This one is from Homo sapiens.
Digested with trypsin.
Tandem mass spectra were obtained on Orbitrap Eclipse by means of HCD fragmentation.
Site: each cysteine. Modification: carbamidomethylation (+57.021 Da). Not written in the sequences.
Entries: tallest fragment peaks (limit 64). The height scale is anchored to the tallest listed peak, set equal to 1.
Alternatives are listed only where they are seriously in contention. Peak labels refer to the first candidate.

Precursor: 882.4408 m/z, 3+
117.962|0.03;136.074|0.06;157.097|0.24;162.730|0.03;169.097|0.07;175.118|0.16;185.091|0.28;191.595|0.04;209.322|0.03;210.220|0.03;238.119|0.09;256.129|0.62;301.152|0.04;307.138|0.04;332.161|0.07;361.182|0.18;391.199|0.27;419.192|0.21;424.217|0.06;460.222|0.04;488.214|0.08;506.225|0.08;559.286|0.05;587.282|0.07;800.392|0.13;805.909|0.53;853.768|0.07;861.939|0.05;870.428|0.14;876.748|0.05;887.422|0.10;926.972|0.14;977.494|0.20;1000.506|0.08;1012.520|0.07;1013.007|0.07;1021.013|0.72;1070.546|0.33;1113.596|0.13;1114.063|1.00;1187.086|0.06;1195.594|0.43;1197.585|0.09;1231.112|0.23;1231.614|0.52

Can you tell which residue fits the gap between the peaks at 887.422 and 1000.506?
Gap of 113.084 observed, consistent with residue mass 113.084 for leucine or isoleucine (L/I).

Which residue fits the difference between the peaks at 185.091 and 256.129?
Gap: 71.038 | Match: alanine (A) | Residue mass: 71.037

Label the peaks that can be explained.
y1 = 175.118, y3 = 361.182, y7 = 800.392, y8 = 887.422, y9 = 1000.506, y10 = 1113.596, y14 2+ = 805.909, y15 2+ = 870.428, y16 2+ = 926.972, y17 2+ = 977.494, y18 2+ = 1021.013, y19 2+ = 1070.546, y20 2+ = 1114.063, y21 2+ = 1195.594, y22 2+ = 1231.112, b2 = 185.091, b3 = 256.129, b4 = 419.192, b5 = 506.225, y21-NH3 2+ = 1187.086, b3-H2O = 238.119, b5-H2O = 488.214, b6-H2O = 587.282, b19-H2O 2+ = 1012.520, b19-NH3 2+ = 1013.007, a2 = 157.097, a4 = 391.199, int(PA) = 169.097, int(PAY) = 332.161, immonium Y = 136.074, y22 2+ iso1 = 1231.614

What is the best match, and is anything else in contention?
1. SPAYSVSTIEPREDLLSPVQDADR	99%

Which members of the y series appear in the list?
y1, y3, y7, y8, y9, y10, y14, y15, y16, y17, y18, y19, y20, y21 and y22.

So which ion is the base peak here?
The signal at m/z 1114.063 is annotated y20 2+: the last 20 residues (SVSTIEPREDLLSPVQDADR), charge 2+.

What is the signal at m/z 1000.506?
Identity of m/z 1000.506: y9 - the last 9 residues (LSPVQDADR), charge 1+.